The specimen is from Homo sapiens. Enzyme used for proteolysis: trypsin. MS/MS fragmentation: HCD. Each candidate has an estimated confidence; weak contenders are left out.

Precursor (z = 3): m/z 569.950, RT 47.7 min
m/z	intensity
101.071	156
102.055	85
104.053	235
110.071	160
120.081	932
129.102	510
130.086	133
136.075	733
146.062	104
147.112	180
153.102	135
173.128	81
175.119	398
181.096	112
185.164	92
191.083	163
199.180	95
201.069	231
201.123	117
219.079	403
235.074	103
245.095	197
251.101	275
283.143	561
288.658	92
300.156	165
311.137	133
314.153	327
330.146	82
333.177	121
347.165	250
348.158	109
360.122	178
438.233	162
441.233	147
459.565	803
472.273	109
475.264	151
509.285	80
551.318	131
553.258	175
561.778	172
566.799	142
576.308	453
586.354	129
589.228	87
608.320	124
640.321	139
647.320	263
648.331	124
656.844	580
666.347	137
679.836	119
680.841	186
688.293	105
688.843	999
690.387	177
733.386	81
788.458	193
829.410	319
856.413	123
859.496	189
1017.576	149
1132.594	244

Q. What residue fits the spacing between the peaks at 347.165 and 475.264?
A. That is a gap of 128.099, so it matches lysine (K) (residue mass 128.095).

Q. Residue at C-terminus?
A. Arginine (R).

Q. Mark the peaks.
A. 175.119: y1 +R, 347.165: y3 +GD, 475.264: y4 +K, 576.308: y5 +T, 288.658: y5²⁺, 788.458: y7 +VI, 859.496: y8 +A, 1017.576: y10 +GT, 509.285: y10²⁺, 1132.594: y11 +D, 566.799: y11²⁺, 640.321: y12²⁺ +M(ox), 688.843: y13²⁺ +P, 459.565: y13³⁺, 219.079: b2 +MS, 608.320: y12-CH4SO²⁺, 656.844: y13-CH4SO²⁺, 679.836: y13-H2O²⁺, 201.069: b2-H2O, 314.153: b3-H2O, 191.083: a2, 360.122: int PM(ox)D, 589.228: int PM(ox)DGTA, 104.053: imm(M)

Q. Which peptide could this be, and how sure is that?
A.
1) MSIPM(ox)DGTAVITKGDR (prob. 0.98)